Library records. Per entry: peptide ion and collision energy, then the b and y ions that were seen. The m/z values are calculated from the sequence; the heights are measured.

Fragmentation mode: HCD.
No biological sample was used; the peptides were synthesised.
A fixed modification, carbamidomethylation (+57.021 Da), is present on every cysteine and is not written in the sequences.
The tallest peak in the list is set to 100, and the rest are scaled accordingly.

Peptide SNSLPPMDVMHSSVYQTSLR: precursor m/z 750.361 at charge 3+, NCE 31
175.119	8	y1
202.082	37	b2
288.203	1	y2
289.114	34	b3
402.198	2	b4
476.283	4	y4
520.772	2	y9^2+
589.302	4	y10^2+
604.341	4	y5
704.356	2	y12^2+
741.839	1	b14^2+
761.870	2	y13^2+
767.405	9	y6
827.390	4	y14^2+
866.473	4	y7
875.916	29	y15^2+
924.443	100	y16^2+
953.505	8	y8
980.985	2	y17^2+
1024.501	2	y18^2+
1040.537	18	y9
1177.596	14	y10
1308.636	9	y11
1407.705	4	y12
1653.772	3	y14
1750.825	3	y15

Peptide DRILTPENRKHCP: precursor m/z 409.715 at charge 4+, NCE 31
116.071	81	y1
272.135	43	b2
276.101	25	y2
300.179	12	b5^2+
346.503	9	y8^3+
385.219	68	b3
406.203	8	y6^2+
470.725	54	y7^2+
498.303	100	b4
507.597	29	b12^3+
519.251	86	y8^2+
569.775	13	y9^2+
599.351	9	b5
811.399	5	y6
940.442	9	y7

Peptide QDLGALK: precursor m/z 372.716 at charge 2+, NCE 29
147.113	64	y1
244.093	5	b2
251.173	6	y5^2+
260.197	37	y2
331.234	16	y3
357.177	7	b3
388.255	100	y4
485.235	1	b5
501.340	29	y5
598.320	2	b6
616.366	15	y6

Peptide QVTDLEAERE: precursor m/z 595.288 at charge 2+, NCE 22
148.060	13	y1
228.134	47	b2
304.162	34	y2
329.182	8	b3
373.688	3	y6^2+
431.201	5	y7^2+
433.204	23	y3
444.209	5	b4
481.725	27	y8^2+
504.241	83	y4
557.293	10	b5
633.284	89	y5
686.336	4	b6
746.368	34	y6
861.395	30	y7
962.443	100	y8
1061.511	5	y9

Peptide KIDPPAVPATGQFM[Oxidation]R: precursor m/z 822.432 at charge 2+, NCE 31
175.119	9	y1
242.186	4	b2
357.213	46	b3
454.266	3	b4
462.224	4	y8^2+
469.223	1	y3
511.758	1	y9^2+
595.803	5	y11^2+
622.356	5	b6
644.329	100	y12^2+
654.303	1	y5
701.843	1	y13^2+
721.424	21	b7
755.350	1	y6
826.388	1	y7
923.440	78	y8
1022.509	9	y9
1093.546	6	y10
1190.599	16	y11
1287.651	44	y12
1402.678	3	y13

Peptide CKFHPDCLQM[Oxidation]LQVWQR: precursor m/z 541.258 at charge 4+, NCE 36
175.119	39	y1
289.133	3	b2
303.178	15	y2
396.176	12	b9^3+
436.201	3	b3
473.189	43	b7^2+
489.257	77	y3
529.731	58	b8^2+
573.260	26	b4
588.325	100	y4
593.760	59	b9^2+
667.278	17	b10^2+
716.384	60	y5
829.468	18	y6
1058.455	6	b8

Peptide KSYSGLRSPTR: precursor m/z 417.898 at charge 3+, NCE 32
175.119	6	y1
187.113	1	y3^2+
216.134	1	b2
230.629	1	y4^2+
276.167	1	y2
308.680	1	y5^2+
365.222	1	y6^2+
373.219	2	y3
379.198	1	b3
393.733	2	y7^2+
396.722	1	b7^2+
437.249	6	y8^2+
440.238	1	b8^2+
460.251	3	y4
466.230	1	b4
488.764	1	b9^2+
518.780	21	y9^2+
523.251	1	b5
539.288	1	b10^2+
562.296	100	y10^2+
616.353	1	y5
636.335	1	b6
786.458	1	y7
873.490	1	y8
879.468	1	b8
976.521	1	b9

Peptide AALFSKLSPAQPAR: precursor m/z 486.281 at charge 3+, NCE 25
143.081	27	b2
172.108	7	y3^2+
175.119	10	y1
246.156	2	y2
256.166	24	b3
320.182	23	y6^2+
343.209	71	y3
363.698	4	y7^2+
403.234	3	b4
458.269	4	b9^2+
471.267	25	y4
484.288	15	y9^2+
490.266	3	b5
493.787	2	b10^2+
527.804	52	y10^2+
542.305	11	y5
557.816	2	b11^2+
601.338	100	y11^2+
618.361	1	b6
639.357	43	y6
657.880	75	y12^2+
693.399	14	y13^2+
726.389	30	y7
731.445	3	b7
818.477	13	b8
839.473	18	y8
986.567	5	b10
1054.600	1	y10

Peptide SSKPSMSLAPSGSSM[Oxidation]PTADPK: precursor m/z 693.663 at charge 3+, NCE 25
147.113	1	y1
175.071	1	b2
244.166	57	y2
303.166	3	b3
314.669	1	y6^2+
353.165	2	b7^2+
359.193	3	y3
388.186	1	y7^2+
400.219	1	b4
409.707	7	b8^2+
430.230	2	y4
445.226	8	b9^2+
475.218	1	y9^2+
487.251	1	b5
493.752	2	b10^2+
503.729	1	y10^2+
531.277	1	y5
537.268	1	b11^2+
547.245	1	y11^2+
565.779	1	b12^2+
595.772	100	y12^2+
609.295	1	b13^2+
618.292	3	b6
628.330	24	y6
631.290	13	y13^2+
652.811	1	b14^2+
705.324	15	b7
726.329	2	b15^2+
731.348	1	y15^2+
775.365	4	y7
818.408	21	b8
860.898	1	b18^2+
862.398	6	y8
888.911	1	y18^2+
889.445	50	b9
918.411	3	b19^2+
1006.451	8	y10
1073.530	1	b11
1093.483	8	y11
1130.551	1	b12
1190.536	28	y12
1217.583	1	b13
1261.573	2	y13
1304.615	1	b14
1451.651	1	b15

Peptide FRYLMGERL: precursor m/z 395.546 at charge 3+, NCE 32
132.102	3	y1
234.124	1	b3^2+
288.203	10	y2
304.177	40	b2
417.246	6	y3
467.240	41	b3
474.267	100	y4
519.282	2	y8^2+
580.324	41	b4
605.308	32	y5
711.365	1	b5
718.392	1	y6

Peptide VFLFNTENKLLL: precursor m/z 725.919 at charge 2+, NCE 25
132.102	9	y1
245.186	44	y2
247.144	64	b2
358.270	2	y3
360.228	38	b3
486.365	4	y4
507.297	9	b4
546.308	1	y9^2+
547.287	41	b9^2+
600.408	7	y5
602.850	4	y10^2+
603.830	40	b10^2+
621.340	6	b5
660.372	17	b11^2+
676.385	2	y11^2+
722.387	4	b6
729.451	7	y6
830.498	13	y7
851.430	4	b7
944.541	29	y8
965.473	6	b8
1091.609	38	y9
1093.568	38	b9
1204.694	25	y10
1206.652	100	b10
1319.736	14	b11
1351.762	2	y11

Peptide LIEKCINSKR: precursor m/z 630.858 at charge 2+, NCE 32
175.119	27	y1
227.175	42	b2
303.214	6	y2
356.218	11	b3
390.246	9	y3
453.253	44	y7^2+
504.289	18	y4
517.774	74	y8^2+
574.316	43	y9^2+
617.373	31	y5
644.344	5	b5
757.428	5	b6
777.404	95	y6
905.499	49	y7
1034.541	100	y8
1086.598	5	b9
1147.625	6	y9

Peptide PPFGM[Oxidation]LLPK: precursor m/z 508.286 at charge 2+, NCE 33
147.113	13	y1
195.113	4	b2
244.166	100	y2
342.181	5	b3
357.250	4	y3
399.203	4	b4
411.233	1	y7^2+
459.760	46	y8^2+
470.334	1	y4
546.238	22	b5
617.369	1	y5
659.322	41	b6
674.391	12	y6
772.406	41	b7
821.459	17	y7
918.512	25	y8